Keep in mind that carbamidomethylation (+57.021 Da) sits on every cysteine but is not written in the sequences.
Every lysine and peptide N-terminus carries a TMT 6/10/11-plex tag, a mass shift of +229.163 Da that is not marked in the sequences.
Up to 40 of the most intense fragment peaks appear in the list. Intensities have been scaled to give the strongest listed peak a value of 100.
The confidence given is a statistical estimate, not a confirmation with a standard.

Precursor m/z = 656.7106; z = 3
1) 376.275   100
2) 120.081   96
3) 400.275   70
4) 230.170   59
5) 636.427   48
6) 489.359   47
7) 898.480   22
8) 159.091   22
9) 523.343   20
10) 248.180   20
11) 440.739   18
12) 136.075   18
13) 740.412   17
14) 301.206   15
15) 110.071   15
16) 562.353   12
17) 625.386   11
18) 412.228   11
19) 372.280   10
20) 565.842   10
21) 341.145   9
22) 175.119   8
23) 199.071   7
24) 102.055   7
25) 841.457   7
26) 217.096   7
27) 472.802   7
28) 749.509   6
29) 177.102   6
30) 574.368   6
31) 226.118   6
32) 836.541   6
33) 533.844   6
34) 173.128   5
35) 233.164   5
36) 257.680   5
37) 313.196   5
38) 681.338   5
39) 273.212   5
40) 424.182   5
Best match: AVPQDTGFSSLFLK - secure
PTMs: only the fixed ones
Molecular formula: C86[13C]8H148N18[15N]2O25
Mass error: -1.7 ppm
Intensity explained: 70%
Bond coverage: 11 of 13
Protein: Integrator complex subunit 1 (Ints1, Q6P4S8)
Residues: 1447-1460
Residues whose order the peaks leave open: P3-Q4, F8-S9
Peak labels:
y1: 376.275
Imm-F: 120.081
b2: 400.275
cleaved tag: 230.170
y3: 636.427
y2: 489.359
b7: 898.480
b5: 740.412
b1: 301.206
b4: 625.386
a2: 372.280
int(PQD): 341.145
b6: 841.457
y4: 749.509
int(PQ): 226.118
y5: 836.541
a1: 273.212

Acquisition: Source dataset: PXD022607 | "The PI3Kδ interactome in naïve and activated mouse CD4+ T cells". In terms of species, the sample is from Mus musculus. Sample details: material: CD4+ T cell blasts; extract: streptavidin affinity purification; mixed: p110δ-AviTag vs control pull-down, unstimulated vs TCR-stimulated. Digestion protease: trypsin. The mass spectrometer used was Q Exactive Plus, with HCD as the fragmentation method.